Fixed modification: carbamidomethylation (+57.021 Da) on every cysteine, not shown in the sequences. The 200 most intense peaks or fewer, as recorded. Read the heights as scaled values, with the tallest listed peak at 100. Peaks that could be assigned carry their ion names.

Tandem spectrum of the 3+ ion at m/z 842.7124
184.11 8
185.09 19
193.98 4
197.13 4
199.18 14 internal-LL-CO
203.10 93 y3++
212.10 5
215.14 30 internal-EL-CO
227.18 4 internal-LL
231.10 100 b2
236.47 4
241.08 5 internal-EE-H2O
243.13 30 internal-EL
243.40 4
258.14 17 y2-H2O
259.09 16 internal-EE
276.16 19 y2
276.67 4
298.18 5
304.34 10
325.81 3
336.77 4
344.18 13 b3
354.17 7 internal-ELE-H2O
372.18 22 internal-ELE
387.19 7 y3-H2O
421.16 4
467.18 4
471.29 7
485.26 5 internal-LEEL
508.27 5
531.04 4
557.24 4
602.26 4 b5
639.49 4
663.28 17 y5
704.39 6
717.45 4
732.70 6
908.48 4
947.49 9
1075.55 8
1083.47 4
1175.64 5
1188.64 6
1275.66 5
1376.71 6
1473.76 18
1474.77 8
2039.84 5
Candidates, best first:
1) TELEELLNDQMERFDEEEEK: 90%
Monoisotopic mass: 2525.1115 Da
Mass error: +1.5 ppm
Bond coverage: 6 of 19
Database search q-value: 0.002
Order taken from the database: T1-E2, L6-D15, E19-K20

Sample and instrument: The proteins had been digested by trypsin. Analysis was carried out on Q Exactive.